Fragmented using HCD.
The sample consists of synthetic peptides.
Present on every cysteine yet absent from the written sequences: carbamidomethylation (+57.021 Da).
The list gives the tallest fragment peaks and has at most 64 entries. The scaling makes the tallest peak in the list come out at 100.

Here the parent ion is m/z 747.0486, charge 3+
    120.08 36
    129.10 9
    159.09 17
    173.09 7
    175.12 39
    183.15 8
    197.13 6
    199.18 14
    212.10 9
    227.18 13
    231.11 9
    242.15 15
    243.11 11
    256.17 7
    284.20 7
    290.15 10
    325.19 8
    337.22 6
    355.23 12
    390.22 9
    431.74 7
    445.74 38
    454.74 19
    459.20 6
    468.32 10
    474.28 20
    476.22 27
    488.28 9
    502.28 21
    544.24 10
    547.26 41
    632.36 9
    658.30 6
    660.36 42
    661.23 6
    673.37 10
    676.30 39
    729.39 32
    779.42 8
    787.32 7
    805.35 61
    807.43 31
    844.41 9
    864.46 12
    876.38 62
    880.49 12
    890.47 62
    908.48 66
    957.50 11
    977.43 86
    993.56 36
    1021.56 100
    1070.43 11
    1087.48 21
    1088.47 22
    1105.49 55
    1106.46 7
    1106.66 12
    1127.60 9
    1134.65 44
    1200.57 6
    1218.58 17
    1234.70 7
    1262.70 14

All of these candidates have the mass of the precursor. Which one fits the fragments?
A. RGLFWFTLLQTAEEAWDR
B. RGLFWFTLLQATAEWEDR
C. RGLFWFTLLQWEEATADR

A
In terms of matched b and y ions, the counts are 18 for A, 14 for B and 13 for C.

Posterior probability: 99%
Peak identities: 120.08 is imm. F, 159.09 is imm. W, 173.09 is internal TA, 175.12 is y1, 199.18 is internal LL-28, 227.18 is internal LL, 242.15 is internal LQ, 290.15 is y2, 355.23 is internal LLQ, 445.74 is b7-18^2, 454.74 is b7^2, 459.20 is y3-17, 474.28 is b4, 476.22 is y3, 502.28 is b8-18^2, 544.24 is y9-18^2, 547.26 is y4, 632.36 is a5, 658.30 is y5-18, 660.36 is b5, 673.37 is b11-18^2, 676.30 is y5, 805.35 is y6, 807.43 is b6, 876.38 is y7, 880.49 is a7, 890.47 is b7-18, 908.48 is b7, 977.43 is y8, 993.56 is a8, 1021.56 is b8, 1087.48 is y9-18, 1088.47 is y9-17, 1105.49 is y9, 1106.66 is a9, 1134.65 is b9, 1200.57 is y10-18, 1218.58 is y10, 1262.70 is b10